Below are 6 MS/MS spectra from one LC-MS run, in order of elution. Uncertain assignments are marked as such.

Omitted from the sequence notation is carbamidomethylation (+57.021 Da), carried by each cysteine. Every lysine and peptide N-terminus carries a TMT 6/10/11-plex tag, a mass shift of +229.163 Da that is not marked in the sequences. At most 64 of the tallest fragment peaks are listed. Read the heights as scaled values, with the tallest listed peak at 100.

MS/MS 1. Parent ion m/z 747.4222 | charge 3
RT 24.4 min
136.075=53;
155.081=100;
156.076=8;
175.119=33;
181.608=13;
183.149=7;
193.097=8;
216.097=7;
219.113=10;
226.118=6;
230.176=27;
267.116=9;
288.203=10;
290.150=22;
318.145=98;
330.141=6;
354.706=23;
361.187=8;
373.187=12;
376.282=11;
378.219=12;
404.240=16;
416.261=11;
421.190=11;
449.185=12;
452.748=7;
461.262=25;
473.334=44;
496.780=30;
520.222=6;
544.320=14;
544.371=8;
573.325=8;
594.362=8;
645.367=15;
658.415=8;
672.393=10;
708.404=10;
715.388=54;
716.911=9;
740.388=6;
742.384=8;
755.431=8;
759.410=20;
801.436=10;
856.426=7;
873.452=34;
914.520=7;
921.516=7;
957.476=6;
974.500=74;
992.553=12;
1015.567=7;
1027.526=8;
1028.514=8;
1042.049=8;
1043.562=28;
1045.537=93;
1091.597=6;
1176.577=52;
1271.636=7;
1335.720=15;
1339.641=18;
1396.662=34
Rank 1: ANTGVT(+27.99)LEPINSQNAPK - 0.40
Precursor neutral mass: 2239.245 Da
Ion assignments: 473.334 = y2, 1043.562 = b8, 376.282 = y1, 801.436 = b6, 672.393 = b5, 658.415 = y4, 544.371 = y3, 573.325 = b4, 1015.567 = a8, 914.520 = b7

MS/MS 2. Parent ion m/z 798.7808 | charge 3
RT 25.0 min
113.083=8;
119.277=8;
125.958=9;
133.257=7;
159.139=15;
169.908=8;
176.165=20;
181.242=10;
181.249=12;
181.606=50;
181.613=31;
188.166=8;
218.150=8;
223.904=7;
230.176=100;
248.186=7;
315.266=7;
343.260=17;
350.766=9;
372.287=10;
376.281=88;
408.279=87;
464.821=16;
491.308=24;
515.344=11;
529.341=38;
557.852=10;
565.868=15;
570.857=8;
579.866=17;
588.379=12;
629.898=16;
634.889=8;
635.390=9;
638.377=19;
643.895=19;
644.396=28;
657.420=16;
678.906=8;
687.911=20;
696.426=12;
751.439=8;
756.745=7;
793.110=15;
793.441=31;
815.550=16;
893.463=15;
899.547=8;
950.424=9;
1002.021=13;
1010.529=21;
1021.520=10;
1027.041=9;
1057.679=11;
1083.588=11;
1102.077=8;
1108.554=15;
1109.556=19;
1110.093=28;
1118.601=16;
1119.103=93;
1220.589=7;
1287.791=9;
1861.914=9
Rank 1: LKDLETQSQDGT(-18.01)FDK - 0.50 / LKDLETQSQD(-18.01)GTFDK - 0.35
Positional isomers that this scan does not fully resolve.
Precursor neutral mass: 2393.321 Da
Ion assignments, assuming the first: 376.281 = y1, 408.279 = b3++, 529.341 = b5++, 793.441 = p-NH3+++ isotope, 644.396 = b7++ isotope, 491.308 = y2, 643.895 = b7++, 638.377 = y3, 1109.556 = y8 isotope, 579.866 = b6++, 343.260 = b1, 815.550 = b3, 464.821 = b4++, 893.463 = y6, 1108.554 = y8, 793.110 = p-NH3+++, 1057.679 = b5, 1021.520 = y7, 635.390 = b7-NH3++, 350.766 = b2++, 634.889 = b7-H2O++, 751.439 = b9++, 570.857 = b6-H2O++, 678.906 = b8-NH3++, 315.266 = a1

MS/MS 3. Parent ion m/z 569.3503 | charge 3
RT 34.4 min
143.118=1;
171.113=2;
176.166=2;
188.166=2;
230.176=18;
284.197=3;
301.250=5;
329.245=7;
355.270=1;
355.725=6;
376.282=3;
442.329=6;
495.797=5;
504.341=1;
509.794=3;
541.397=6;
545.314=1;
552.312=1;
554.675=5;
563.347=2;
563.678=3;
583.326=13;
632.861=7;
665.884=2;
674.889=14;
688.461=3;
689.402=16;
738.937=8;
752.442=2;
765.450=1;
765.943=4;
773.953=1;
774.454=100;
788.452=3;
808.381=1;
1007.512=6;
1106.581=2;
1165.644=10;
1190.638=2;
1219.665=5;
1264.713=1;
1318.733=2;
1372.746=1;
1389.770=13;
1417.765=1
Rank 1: VLVPTQEAIQK and a sodium ion in place of a proton (+21.982 Da), position not fixed by the fragments - 0.90
Precursor neutral mass: 1705.029 Da
Ion assignments: 689.402 = y10++, 583.326 = y8++, 1165.644 = y8, 329.245 = b1, 632.861 = y9++, 442.329 = b2, 541.397 = b3, 301.250 = a1, 376.282 = y1, 563.678 = p-NH3+++, 688.461 = y4, 563.347 = p-H2O+++, 504.341 = y2, 1264.713 = y9

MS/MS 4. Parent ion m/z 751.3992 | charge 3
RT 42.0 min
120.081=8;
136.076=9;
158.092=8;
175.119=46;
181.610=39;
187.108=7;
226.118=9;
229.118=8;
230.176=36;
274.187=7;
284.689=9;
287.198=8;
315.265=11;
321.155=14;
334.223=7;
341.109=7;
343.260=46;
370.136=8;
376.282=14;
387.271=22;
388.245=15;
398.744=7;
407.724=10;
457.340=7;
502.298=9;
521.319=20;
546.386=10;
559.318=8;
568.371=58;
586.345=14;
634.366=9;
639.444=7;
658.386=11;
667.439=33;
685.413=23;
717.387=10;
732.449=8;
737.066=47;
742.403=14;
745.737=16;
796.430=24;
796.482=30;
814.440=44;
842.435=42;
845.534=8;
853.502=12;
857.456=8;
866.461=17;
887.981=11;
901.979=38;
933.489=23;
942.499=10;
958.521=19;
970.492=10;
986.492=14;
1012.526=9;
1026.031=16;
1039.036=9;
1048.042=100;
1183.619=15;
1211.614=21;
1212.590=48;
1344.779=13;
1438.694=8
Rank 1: not identified
Precursor neutral mass: 2251.176 Da

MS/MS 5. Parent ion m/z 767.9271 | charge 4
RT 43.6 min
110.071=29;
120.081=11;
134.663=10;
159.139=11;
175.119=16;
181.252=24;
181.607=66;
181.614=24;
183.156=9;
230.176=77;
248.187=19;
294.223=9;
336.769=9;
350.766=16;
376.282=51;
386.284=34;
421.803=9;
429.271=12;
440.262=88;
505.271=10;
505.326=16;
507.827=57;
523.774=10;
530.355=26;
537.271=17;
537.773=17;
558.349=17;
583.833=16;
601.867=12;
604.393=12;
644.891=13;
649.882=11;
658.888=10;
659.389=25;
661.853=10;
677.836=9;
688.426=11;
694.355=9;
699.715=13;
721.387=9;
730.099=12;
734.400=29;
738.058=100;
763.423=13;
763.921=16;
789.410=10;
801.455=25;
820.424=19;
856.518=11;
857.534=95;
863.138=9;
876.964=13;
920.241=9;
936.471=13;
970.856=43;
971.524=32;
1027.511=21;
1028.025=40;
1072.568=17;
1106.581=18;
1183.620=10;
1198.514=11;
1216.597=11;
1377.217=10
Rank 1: KIAAGDTSNLGDTSTLADPGVVEK and a sodium ion in place of a proton (+21.982 Da), position not fixed by the fragments - 0.90
Precursor neutral mass: 3067.679 Da
Ion assignments: 857.534 = y6, 507.827 = b6++, 376.282 = y1, 1028.025 = y18++, 386.284 = b3++, 734.400 = y12++, 801.455 = b12++, 820.424 = y14++, 1106.581 = b18++, 558.349 = b7++, 350.766 = b2++, 505.326 = y2, 763.423 = p-H2O++++, 876.964 = y15++, 429.271 = y6++, 604.393 = y3, 601.867 = b8++, 649.882 = b9-H2O++, 658.888 = b9++, 1183.620 = b20++, 421.803 = b4++, 294.223 = b1++

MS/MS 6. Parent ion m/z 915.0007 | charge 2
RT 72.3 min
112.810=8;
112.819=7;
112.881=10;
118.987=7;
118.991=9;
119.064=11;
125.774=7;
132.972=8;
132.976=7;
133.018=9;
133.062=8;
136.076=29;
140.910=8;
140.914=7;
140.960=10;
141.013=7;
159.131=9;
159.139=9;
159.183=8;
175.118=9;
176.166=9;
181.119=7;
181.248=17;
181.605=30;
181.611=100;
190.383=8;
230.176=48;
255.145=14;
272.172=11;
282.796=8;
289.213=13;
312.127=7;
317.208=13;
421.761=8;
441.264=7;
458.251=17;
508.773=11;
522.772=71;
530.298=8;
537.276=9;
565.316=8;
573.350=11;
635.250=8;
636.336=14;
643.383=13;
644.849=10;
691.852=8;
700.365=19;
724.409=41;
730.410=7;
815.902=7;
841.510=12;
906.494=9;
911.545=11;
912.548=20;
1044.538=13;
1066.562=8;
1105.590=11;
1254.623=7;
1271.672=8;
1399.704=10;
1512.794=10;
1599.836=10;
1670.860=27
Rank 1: SLGQ(+0.98)FNLDGINPAPR - 0.45 / SLGQFN(+0.98)LDGINPAPR - 0.05
Positional isomers that this scan does not fully resolve.
Precursor neutral mass: 1827.987 Da
Ion assignments, assuming the first: 724.409 = y7, 700.365 = y13++, 255.145 = y2-NH3, 289.213 = a1, 317.208 = b1, 272.172 = y2, 1105.590 = b8, 1512.794 = y14, 1399.704 = y13, 537.276 = y5-NH3, 906.494 = p-NH3++, 175.118 = y1, 691.852 = y13-NH3++, 1066.562 = y10

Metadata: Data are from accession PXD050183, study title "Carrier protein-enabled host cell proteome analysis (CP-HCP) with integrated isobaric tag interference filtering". This one is from Escherichia coli. Peptides were produced with trypsin as the protease. Spectra were acquired by HCD fragmentation; the instrument was Orbitrap Fusion.